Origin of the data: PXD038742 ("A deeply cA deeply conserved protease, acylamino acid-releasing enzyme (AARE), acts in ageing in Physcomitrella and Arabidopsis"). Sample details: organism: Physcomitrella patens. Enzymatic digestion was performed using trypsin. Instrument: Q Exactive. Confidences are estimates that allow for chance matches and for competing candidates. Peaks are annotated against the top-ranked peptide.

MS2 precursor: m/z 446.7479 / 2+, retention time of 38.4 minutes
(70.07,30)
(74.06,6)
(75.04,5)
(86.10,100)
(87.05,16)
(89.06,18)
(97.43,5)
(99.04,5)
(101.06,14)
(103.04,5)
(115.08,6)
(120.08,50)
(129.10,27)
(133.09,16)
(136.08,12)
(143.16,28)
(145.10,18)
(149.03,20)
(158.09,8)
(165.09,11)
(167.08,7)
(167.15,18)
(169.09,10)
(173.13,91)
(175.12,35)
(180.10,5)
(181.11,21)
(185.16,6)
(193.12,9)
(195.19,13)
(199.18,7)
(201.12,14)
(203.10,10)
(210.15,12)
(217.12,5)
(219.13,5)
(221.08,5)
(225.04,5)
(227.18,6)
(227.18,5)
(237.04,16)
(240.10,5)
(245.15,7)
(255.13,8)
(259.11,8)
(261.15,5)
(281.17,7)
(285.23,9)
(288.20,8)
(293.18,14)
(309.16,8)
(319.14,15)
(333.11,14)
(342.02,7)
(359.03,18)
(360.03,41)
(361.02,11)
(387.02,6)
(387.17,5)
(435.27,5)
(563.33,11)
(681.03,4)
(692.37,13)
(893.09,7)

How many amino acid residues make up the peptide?
7 amino acid residues.

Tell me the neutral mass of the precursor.
By the relation M = (m/z − 1.00728) × 2, M is 891.481 Da.

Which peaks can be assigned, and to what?
- 175.12: y1 +R
- 288.20: y2 +L
- 435.27: y3 +F
- 563.33: y4 +Q
- 692.37: y5 +E
- 201.12: b2 +SL
- 158.09: y1-NH3
- 173.13: a2
- 86.10: imm L/I
- 120.08: imm F

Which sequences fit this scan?
SLEQFLR
Match probability: 98%
Also possible: none in contention

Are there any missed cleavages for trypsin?
Count: 0.

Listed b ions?
b2.

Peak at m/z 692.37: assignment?
m/z 692.37 is labelled y5, which refers to the last 5 residues (EQFLR), charge 1+.